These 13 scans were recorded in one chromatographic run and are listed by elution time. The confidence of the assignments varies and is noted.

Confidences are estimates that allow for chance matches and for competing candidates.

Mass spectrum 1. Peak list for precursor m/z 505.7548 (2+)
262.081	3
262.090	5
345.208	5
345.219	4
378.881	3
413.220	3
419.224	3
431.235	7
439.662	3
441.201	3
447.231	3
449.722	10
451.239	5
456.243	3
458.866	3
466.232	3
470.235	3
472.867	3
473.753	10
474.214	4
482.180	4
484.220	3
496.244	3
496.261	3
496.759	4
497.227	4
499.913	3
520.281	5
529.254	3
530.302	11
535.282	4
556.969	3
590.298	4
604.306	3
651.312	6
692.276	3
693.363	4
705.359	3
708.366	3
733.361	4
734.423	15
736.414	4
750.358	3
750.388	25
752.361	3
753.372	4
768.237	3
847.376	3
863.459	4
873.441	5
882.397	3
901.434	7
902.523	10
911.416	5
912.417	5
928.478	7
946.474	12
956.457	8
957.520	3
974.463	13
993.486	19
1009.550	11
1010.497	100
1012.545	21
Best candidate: no reliable match

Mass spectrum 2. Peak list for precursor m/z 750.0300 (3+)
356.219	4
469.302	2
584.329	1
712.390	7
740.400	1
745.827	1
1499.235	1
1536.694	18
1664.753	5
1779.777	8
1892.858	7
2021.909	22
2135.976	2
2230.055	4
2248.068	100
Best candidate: unassigned

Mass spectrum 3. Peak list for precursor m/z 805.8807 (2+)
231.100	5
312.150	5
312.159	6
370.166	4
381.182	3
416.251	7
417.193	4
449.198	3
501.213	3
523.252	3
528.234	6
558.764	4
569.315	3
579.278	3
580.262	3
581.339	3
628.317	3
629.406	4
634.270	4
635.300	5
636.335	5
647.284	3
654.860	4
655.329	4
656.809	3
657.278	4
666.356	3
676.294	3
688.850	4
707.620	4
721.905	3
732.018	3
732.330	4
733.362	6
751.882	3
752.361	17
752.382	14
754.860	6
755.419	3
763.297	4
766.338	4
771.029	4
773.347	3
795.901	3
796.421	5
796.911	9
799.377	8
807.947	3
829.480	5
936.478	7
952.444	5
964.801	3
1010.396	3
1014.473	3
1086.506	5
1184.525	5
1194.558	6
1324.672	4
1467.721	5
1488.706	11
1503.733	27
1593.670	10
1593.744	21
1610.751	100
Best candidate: unidentified

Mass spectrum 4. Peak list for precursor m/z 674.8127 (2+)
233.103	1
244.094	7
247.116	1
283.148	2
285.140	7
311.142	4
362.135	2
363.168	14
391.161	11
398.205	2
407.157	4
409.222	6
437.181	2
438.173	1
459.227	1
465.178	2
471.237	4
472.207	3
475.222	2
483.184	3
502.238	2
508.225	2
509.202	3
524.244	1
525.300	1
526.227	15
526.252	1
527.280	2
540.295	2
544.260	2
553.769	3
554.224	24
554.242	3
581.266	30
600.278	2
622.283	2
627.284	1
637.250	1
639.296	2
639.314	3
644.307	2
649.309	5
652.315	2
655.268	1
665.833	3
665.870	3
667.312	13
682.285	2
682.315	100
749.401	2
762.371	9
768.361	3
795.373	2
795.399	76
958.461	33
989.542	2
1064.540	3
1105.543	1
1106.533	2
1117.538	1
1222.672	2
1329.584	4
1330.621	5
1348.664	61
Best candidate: unidentified

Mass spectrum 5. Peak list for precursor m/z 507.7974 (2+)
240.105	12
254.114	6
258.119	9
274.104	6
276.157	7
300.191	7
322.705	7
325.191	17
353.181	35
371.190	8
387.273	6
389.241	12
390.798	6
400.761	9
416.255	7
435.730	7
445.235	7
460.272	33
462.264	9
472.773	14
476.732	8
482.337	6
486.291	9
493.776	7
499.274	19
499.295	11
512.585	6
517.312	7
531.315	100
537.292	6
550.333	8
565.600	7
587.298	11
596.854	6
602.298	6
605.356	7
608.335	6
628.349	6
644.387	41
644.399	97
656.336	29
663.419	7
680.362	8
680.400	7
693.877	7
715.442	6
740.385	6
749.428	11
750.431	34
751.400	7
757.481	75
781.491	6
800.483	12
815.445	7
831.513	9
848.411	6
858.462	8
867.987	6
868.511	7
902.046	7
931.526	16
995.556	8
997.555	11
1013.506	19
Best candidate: EQILAALEK, probability 0.90
Annotated peaks: 276.157 -> y2 +EK, 389.241 -> y3 +L, 460.272 -> y4 +A, 531.315 -> y5 +A, 644.399 -> y6 +L, 322.705 -> y6^2+, 757.481 -> y7 +I, 371.190 -> b3 +EQI, 868.511 -> y8-17, 353.181 -> b3-18, 608.335 -> b6-18, 499.274 -> prec-17^2+

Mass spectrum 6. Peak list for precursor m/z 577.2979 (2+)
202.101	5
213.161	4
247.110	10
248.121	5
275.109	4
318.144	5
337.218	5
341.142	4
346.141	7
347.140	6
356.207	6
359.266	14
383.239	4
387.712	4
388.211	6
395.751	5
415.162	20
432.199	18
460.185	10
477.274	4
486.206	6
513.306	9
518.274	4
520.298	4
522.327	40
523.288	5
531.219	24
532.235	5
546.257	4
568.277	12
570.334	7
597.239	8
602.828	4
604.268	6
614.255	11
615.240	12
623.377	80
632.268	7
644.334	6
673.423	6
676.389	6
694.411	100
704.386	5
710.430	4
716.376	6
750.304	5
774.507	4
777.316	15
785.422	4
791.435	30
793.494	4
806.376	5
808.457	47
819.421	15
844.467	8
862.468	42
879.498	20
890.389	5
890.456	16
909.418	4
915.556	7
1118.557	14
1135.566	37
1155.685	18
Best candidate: unidentified

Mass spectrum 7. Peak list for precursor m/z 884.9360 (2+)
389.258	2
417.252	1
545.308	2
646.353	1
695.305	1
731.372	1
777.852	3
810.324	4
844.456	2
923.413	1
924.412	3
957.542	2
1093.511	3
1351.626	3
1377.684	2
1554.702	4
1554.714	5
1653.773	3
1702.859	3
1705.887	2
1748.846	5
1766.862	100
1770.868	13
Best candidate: unassigned

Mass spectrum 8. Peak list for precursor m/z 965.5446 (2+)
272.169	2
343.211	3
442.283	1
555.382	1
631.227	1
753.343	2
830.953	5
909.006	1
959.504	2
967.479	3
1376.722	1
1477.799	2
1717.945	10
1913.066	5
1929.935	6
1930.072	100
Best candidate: LVGPSPAGPQEAASIIVAPR, probability 0.90
Annotated peaks: 272.169 -> y2 +PR, 343.211 -> y3 +A, 442.283 -> y4 +V, 830.953 -> y17^2+, 1717.945 -> y18 +G, 909.006 -> y19^2+ +V

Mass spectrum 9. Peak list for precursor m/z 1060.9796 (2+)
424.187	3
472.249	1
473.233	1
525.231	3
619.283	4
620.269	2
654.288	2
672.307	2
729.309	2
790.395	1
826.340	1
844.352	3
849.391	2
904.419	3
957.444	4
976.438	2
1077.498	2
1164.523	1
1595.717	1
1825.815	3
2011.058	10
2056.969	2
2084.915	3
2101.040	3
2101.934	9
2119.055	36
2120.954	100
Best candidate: no peptide assigned

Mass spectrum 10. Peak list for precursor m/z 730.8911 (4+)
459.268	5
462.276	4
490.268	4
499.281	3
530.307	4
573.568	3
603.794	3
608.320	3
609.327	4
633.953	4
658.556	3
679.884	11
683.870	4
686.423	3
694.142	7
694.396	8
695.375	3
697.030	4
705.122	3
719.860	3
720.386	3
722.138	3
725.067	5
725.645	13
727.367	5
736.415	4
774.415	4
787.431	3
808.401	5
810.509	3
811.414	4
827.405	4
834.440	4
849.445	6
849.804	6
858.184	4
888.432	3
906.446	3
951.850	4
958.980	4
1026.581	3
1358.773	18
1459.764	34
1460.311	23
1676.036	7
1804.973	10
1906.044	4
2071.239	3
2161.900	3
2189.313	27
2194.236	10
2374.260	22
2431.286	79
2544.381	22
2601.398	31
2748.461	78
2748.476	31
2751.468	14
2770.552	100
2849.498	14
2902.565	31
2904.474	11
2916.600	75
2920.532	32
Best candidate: no confident match

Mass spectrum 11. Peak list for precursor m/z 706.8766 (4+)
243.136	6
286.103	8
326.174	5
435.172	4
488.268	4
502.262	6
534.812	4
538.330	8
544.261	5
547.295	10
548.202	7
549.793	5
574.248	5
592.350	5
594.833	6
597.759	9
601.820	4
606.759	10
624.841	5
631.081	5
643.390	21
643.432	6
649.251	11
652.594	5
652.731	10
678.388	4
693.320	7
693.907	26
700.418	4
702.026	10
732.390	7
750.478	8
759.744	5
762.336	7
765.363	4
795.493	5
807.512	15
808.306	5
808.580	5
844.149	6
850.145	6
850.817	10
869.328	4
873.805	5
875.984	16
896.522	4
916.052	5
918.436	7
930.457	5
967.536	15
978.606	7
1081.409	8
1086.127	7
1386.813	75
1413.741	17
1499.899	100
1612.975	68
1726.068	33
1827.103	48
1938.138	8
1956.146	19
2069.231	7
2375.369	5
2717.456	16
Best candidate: no confident match

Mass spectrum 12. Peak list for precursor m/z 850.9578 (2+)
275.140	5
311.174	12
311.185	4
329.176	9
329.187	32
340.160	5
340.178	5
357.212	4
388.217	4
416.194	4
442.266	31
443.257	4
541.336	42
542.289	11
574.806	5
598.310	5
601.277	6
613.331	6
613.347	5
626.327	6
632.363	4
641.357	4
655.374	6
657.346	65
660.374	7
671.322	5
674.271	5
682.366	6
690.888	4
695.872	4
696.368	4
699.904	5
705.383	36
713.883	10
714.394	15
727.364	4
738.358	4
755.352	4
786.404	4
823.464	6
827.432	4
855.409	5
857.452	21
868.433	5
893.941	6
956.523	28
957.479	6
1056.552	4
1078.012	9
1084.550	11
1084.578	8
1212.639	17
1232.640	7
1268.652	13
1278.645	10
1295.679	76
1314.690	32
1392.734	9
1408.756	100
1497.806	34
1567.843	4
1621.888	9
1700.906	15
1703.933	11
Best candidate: no confident match

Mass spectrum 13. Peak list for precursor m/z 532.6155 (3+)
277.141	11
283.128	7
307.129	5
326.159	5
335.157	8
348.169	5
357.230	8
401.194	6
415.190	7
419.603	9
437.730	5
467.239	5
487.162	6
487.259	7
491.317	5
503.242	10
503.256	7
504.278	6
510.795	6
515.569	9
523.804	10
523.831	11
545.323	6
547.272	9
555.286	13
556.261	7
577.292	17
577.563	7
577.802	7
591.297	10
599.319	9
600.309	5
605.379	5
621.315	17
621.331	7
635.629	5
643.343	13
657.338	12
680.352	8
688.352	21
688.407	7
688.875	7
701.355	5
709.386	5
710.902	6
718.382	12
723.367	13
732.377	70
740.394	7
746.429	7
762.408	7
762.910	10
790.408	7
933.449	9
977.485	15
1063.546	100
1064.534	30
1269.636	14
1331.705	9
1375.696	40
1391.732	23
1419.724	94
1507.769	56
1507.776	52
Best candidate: unidentified

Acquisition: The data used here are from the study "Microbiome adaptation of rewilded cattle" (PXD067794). The biological material was derived from Bos taurus. The study examines the gut microbiome of a herd of rewilded cattle foraging on forest plants, grasses and seaweeds, using metagenomics, metaproteomics and plant DNA sequencing. Faecal samples from one collection period were analysed by metaproteomics to see which forages are digested and how microbial functions look. Microbial cells washed off faeces with tert-butanol/Tween buffer, bead-beaten in SDS lysis buffer, cleaned by SDS-PAGE, in-gel trypsin digestion; nano-LC-MS/MS on a timsTOF Pro. Conditions of this sample: material: feces; setting: rewilded free-ranging herd, forest and coastal foraging; extract: microbial cell protein, in-gel tryptic digest. Proteolytic enzyme: trypsin. Which instrument? timsTOF Pro.